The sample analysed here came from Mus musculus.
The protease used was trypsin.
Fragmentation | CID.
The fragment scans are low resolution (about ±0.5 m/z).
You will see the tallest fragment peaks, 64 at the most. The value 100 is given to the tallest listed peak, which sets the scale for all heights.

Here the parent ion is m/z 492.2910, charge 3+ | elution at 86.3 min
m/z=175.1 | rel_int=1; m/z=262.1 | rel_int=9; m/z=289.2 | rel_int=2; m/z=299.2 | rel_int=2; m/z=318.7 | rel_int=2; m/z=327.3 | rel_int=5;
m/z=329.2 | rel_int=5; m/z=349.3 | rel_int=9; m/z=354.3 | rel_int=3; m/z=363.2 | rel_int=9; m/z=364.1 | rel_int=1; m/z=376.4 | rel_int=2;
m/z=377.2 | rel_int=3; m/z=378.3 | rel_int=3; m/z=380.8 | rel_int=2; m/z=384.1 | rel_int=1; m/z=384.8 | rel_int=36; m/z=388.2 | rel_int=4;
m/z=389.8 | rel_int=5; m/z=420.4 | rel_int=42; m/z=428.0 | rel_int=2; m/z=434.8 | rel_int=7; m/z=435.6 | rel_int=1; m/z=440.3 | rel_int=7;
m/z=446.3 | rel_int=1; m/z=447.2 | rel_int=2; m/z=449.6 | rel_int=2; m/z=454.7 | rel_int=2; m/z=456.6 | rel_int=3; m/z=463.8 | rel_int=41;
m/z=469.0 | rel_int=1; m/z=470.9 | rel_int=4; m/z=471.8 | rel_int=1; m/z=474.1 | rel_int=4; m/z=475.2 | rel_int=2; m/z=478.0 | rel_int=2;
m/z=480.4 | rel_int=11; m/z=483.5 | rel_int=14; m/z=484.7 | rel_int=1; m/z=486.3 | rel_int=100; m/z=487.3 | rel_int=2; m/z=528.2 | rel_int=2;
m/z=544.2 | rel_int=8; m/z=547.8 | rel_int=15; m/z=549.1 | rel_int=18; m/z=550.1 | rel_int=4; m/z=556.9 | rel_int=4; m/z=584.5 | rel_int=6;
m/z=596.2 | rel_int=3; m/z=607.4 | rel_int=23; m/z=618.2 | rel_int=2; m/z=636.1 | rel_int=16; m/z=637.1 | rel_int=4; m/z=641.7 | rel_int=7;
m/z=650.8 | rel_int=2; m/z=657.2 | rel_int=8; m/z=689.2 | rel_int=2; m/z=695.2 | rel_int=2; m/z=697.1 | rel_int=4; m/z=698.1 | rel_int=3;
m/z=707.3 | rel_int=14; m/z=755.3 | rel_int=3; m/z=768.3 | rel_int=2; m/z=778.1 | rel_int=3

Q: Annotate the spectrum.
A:
* 262.1 = y2
* 363.2 = y3
* 549.1 = y4
* 636.1 = y5
* 707.3 = y6
* 354.3 = y6²⁺
* 389.8 = y7²⁺
* 584.5 = b4
* 349.3 = b5²⁺
* 384.8 = b6²⁺
* 420.4 = b7²⁺
* 463.8 = b8²⁺
* 556.9 = b9²⁺
* 607.4 = b10²⁺
* 547.8 = b9-H2O²⁺
* 486.3 = parent-H2O³⁺
* 364.1 = y3 iso1
* 550.1 = y4 iso1
* 637.1 = y5 iso1

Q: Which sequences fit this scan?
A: [+229.1629]-AVLALAASWTSR (0.99)

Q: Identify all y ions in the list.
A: y2, y3, y4, y5, y6 and y7.

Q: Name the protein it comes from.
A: Actin-related protein 3 (Actr3, Q99JY9), residues 145 to 156; number of other genes with the same peptide: 1.